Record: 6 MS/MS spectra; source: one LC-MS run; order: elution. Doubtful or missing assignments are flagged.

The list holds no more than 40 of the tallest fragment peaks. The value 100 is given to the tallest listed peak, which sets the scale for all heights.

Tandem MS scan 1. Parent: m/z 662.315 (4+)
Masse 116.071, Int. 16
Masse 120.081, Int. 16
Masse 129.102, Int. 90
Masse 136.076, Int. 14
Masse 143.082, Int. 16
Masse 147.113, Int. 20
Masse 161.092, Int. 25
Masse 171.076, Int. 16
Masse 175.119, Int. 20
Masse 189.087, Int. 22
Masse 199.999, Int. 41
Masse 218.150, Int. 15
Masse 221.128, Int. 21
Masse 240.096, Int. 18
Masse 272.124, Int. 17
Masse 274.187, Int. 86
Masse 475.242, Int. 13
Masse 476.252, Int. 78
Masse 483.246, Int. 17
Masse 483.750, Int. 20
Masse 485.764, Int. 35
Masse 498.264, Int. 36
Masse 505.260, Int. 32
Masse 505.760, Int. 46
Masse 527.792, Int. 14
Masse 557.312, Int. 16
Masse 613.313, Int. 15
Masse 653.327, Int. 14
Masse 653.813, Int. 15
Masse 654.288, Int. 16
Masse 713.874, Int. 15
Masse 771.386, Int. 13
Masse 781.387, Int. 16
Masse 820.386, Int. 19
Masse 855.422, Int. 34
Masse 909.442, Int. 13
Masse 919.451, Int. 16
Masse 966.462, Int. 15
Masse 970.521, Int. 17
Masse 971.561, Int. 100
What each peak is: a2 = 161.092, b2-H2O = 171.076, y1 = 175.119, b2 = 189.087, b3-H2O = 272.124, y2 = 274.187, y14^3+ = 476.252, y10^2+ = 527.792, y14^2+ = 713.874, y15^2+ = 771.386
Proposed sequence: STTSTSTQSSHN(+0.98)SGLDVAQRPGGDVR
Estimated probability: 55%
Precursor neutral mass: 2645.231 Da

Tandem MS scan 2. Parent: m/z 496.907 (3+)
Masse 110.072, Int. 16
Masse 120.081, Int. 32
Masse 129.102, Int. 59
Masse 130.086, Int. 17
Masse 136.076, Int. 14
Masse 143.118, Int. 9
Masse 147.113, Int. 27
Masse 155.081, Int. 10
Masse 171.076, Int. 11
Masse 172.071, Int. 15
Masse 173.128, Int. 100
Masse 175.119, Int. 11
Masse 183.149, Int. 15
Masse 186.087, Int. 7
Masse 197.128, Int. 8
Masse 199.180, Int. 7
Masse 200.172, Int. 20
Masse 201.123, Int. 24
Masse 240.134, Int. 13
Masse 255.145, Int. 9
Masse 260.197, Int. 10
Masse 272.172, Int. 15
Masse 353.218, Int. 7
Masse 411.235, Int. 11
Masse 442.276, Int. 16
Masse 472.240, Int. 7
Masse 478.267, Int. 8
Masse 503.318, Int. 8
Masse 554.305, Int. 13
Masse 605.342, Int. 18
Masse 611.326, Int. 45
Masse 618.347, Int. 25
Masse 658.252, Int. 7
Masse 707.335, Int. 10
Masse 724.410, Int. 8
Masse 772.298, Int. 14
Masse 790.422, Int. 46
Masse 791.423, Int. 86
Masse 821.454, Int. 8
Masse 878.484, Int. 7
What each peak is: immonium H = 110.072, immonium F = 120.081, y1-H2O = 129.102, y1-NH3 = 130.086, y1 = 147.113, y2 = 260.197, y4 = 503.318, y5 = 618.347, b5 = 658.252, b6 = 772.298
Proposed sequence: (+43.01)-TNHFDNVDDKIK
Estimated probability: 75%
Precursor neutral mass: 1487.699 Da

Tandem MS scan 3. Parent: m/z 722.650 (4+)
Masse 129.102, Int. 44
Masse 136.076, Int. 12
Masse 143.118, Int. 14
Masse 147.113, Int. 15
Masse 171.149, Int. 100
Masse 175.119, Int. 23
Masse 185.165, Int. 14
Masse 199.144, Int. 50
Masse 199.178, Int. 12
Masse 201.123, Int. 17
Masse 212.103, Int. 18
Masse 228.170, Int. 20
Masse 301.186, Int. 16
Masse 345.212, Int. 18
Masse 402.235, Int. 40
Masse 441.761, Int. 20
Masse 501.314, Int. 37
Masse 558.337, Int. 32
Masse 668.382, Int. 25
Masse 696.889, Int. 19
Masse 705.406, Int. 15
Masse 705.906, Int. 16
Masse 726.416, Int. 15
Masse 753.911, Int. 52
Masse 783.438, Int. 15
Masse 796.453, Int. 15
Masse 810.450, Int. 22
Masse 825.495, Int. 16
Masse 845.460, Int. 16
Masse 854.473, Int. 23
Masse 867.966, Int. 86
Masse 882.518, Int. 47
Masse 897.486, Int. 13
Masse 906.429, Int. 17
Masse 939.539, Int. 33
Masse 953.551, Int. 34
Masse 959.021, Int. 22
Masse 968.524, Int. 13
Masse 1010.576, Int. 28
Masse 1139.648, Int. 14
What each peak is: a2 = 171.149, y1 = 175.119, b2 = 199.144, y8^2+ = 441.761, y4 = 501.314, y7 = 825.495, y8 = 882.518, y9 = 953.551, b19-H2O^2+ = 959.021, y11 = 1139.648
Proposed sequence: VVISRPTGPSGQGNLD(+57.02)ISVAGPNIPTKR
Estimated probability: 30%
Precursor neutral mass: 2886.571 Da

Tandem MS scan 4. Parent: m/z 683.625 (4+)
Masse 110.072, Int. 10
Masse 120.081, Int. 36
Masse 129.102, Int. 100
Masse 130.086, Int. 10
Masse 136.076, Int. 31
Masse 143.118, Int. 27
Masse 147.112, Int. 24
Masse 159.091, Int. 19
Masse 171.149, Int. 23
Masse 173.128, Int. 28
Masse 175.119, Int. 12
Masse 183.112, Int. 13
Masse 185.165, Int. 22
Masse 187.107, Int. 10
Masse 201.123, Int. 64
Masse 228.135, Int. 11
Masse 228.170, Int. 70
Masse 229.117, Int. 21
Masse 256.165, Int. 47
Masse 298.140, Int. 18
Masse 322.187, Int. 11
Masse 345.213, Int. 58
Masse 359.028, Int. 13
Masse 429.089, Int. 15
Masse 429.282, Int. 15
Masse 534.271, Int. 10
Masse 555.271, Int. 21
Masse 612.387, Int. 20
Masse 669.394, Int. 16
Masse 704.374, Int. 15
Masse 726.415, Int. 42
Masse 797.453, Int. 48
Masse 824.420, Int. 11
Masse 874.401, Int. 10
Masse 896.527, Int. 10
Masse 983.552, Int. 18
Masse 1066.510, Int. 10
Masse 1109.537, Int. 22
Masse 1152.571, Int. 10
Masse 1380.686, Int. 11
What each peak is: a1 = 129.102, y1-NH3 = 130.086, y1 = 147.112, internal-IS-CO = 173.128, internal-IS-H2O = 183.112, internal-SV = 187.107, internal-IS = 201.123, internal-NL = 228.135, a2 = 228.170, internal-LD = 229.117, b2 = 256.165, y3 = 345.213, b5 = 612.387, y6 = 669.394, b14^2+ = 704.374, y7 = 726.415, y8 = 797.453, y9 = 896.527, y10 = 983.552
Proposed sequence: (+57.02)-VVISRPTGPSGQGNLDISVAGPNIPTK
Estimated probability: 35%
Precursor neutral mass: 2730.471 Da

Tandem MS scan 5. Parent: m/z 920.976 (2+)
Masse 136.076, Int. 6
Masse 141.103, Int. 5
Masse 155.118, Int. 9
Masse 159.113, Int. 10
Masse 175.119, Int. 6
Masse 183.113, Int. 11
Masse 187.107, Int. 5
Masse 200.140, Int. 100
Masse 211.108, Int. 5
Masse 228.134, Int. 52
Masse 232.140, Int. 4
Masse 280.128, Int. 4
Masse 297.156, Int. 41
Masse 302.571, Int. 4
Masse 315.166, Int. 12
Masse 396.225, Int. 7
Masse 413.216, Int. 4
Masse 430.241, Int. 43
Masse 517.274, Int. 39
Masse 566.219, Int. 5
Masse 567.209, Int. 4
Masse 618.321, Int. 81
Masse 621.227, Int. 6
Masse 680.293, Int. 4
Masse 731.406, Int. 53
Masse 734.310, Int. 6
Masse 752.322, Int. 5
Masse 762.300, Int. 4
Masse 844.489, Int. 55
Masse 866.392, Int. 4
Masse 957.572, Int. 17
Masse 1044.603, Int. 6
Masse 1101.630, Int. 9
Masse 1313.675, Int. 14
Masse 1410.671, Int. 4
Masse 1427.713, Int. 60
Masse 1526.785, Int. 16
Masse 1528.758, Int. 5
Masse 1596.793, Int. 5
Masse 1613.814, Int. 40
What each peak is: internal-SV-CO = 159.113, y1 = 175.119, internal-SV = 187.107, a2 = 200.140, b2-NH3 = 211.108, b2 = 228.134, y2 = 232.140, b3-H2O = 297.156, b3 = 315.166, b4-H2O = 396.225, y4-NH3 = 413.216, y4 = 430.241, y5 = 517.274, y6 = 618.321, y7 = 731.406, y8 = 844.489, y9 = 957.572, y10 = 1044.603, y11 = 1101.630, y13 = 1313.675, y14 = 1427.713, y15 = 1526.785, y16-NH3 = 1596.793, y16 = 1613.814
Proposed sequence: NISVNDD(-18.01)GSILITSPTGR
Estimated probability: 45%
Next best: NISVND(-18.01)DGSILITSPTGR, 45%
Precursor neutral mass: 1839.937 Da

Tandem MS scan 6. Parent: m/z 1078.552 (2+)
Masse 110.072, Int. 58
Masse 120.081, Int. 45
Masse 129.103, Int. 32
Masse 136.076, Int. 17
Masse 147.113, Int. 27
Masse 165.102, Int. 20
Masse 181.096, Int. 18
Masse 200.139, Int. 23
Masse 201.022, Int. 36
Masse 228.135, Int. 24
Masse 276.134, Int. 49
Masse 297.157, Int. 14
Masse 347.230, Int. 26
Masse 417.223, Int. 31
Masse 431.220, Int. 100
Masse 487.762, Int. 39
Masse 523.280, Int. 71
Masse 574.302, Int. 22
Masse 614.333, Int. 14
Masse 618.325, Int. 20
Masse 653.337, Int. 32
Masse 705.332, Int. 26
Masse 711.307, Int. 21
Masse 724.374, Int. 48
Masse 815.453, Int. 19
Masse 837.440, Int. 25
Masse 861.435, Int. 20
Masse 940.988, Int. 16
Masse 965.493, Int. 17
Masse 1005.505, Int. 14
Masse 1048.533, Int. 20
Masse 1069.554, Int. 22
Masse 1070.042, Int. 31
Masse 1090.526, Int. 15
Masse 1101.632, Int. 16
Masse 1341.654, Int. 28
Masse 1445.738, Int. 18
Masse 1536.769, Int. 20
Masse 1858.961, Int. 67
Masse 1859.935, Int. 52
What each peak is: immonium F = 120.081, y1-H2O = 129.103, y1 = 147.113, b2 = 276.134, y3 = 347.230, b5 = 574.302, b6 = 711.307, y7 = 815.453, y16^2+ = 940.988, b17^2+ = 1005.505, precursor-H2O^2+ = 1069.554, precursor-NH3^2+ = 1070.042, b11 = 1341.654
Proposed sequence: FQANLDVQQFKPEEITVK, carrying a sodium ion in place of a proton (+21.982 Da) at an undetermined site
Estimated probability: 40%
Precursor neutral mass: 2155.089 Da

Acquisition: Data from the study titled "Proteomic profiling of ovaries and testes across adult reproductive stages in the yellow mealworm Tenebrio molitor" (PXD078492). Organism(s): Tenebrio molitor. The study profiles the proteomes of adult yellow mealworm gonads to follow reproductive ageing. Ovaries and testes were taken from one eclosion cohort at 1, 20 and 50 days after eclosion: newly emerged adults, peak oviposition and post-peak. The sample: material: ovary; time: 1 days post-eclosion. Proteins were subjected to digestion with trypsin. Fragmentation: HCD; instrument: Q Exactive HF.